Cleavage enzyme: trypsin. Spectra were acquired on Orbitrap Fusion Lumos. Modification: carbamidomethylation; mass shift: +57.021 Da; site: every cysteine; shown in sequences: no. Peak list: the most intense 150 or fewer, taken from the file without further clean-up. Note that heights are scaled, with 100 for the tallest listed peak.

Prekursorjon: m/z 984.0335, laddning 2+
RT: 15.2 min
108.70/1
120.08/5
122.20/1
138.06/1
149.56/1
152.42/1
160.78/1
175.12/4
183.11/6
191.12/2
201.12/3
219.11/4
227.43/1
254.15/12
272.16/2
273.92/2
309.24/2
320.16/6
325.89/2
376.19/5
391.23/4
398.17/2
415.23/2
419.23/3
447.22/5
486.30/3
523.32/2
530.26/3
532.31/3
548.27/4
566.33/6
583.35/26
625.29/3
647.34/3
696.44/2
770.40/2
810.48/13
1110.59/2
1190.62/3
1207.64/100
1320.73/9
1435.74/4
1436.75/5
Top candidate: VTAFLDIPGQDNLPPLTR 0.99
Formula: C89H143N23O27
Mass error: +0.0 ppm
Intensity explained: 90%
Backbone bonds with an ion: 12 of 17
Labelled peaks: [(120.08, "Imm-F"), (175.12, "y1"), (183.11, "b2-H2O"), (191.12, "internal-AF-CO"), (201.12, "b2"), (219.11, "internal-AF"), (254.15, "b3-H2O"), (272.16, "b3"), (320.16, "internal-TAF"), (376.19, "internal-FLD"), (391.23, "a4"), (398.17, "internal-PGQD"), (419.23, "b4"), (447.22, "internal-AFLD"), (486.30, "y4"), (532.31, "b5"), (566.33, "y5-NH3"), (583.35, "y5"), (625.29, "internal-PGQDNL"), (647.34, "b6"), (696.44, "y6"), (810.48, "y7"), (1110.59, "y10"), (1190.62, "y11-NH3"), (1207.64, "y11"), (1320.73, "y12"), (1435.74, "y13"), (1436.75, "y13+i")]